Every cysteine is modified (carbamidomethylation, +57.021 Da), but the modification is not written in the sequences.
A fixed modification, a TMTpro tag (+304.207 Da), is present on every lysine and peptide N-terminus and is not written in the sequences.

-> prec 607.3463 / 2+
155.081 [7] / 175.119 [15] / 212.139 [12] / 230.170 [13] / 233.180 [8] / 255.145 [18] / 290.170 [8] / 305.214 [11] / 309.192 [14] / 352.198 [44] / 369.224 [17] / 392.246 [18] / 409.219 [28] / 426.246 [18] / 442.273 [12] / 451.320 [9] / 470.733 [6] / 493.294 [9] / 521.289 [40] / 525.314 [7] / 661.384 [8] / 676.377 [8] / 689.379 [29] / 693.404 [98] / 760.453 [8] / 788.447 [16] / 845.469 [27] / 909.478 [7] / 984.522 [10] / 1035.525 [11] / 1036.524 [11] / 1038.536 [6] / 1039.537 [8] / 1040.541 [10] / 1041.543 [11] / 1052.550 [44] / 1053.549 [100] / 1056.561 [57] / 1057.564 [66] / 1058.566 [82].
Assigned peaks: 175.119 -> y1+; 369.224 -> y3+; 426.246 -> y4+; 525.314 -> y5+; 693.404 -> y7+; 392.246 -> b1+; 521.289 -> b2+; 689.379 -> b4+; 788.447 -> b5+; 845.469 -> b6+; 255.145 -> y2-NH3+; 352.198 -> y3-NH3+; 409.219 -> y4-NH3+; 290.170 -> y6-NH3++; 676.377 -> y7-NH3+; 493.294 -> a2+; 661.384 -> a4+; 760.453 -> a5+; 155.081 -> internal-GP; 305.214 -> tag ion
Leading candidate: SEPAVGPPR - 99%
Formula: C47[13C]7H89N13[15N]2O16
Mass error: -0.6 ppm
Explained intensity: 47%
Protein: Sorbin and SH3 domain-containing protein 2 (Sorbs2, O35413)
Species: Rattus norvegicus
Residues whose order the peaks leave open: P3-A4

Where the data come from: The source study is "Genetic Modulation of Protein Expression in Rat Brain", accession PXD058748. Sample: Rattus norvegicus. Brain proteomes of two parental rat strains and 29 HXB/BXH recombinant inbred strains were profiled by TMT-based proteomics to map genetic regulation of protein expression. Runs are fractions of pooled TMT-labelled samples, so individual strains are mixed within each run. Conditions of this sample: material: whole brain. The protease here was trypsin. Data were collected with HCD fragmentation on Orbitrap Fusion.